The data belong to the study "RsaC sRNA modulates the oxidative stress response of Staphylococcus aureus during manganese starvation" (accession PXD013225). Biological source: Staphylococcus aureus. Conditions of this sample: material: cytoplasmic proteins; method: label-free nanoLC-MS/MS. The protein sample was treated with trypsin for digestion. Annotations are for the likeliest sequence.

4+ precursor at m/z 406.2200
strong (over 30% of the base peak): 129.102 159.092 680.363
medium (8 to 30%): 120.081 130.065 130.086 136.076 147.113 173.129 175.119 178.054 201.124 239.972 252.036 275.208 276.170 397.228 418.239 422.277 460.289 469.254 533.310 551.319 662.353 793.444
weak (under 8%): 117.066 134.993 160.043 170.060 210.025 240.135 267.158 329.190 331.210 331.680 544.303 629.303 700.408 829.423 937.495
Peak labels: y_1 +K (147.11) | y_2 +K (275.21) | y_3 +F (422.28) | y_4 +E (551.32) | y_5 +E (680.36) | y_6 +L (793.44) | y_6^2 (397.23) | y_8 +GS (937.50) | y_8^2 (469.25) | b_7 (829.42) | y_1-18 (129.10) | y_1-17 (130.09) | y_4-18 (533.31) | y_4-18^2 (267.16) | y_5-18 (662.35) | y_5-18^2 (331.68) | SL-28 internal (173.13) | SL internal (201.12) | FK internal (276.17) | imm(F) (120.08) | imm(W) (159.09)
Top hit: IKEQWGSLEEFKK 99%
Mods: none; Formula: C75H116N18O22; Theoretical neutral mass: 1620.8512 Da; Error: -0.2 ppm; Share of listed intensity explained: 68%; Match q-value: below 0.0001; Protein's organism: Staphylococcus aureus; Precursor neutral mass: 1620.851 Da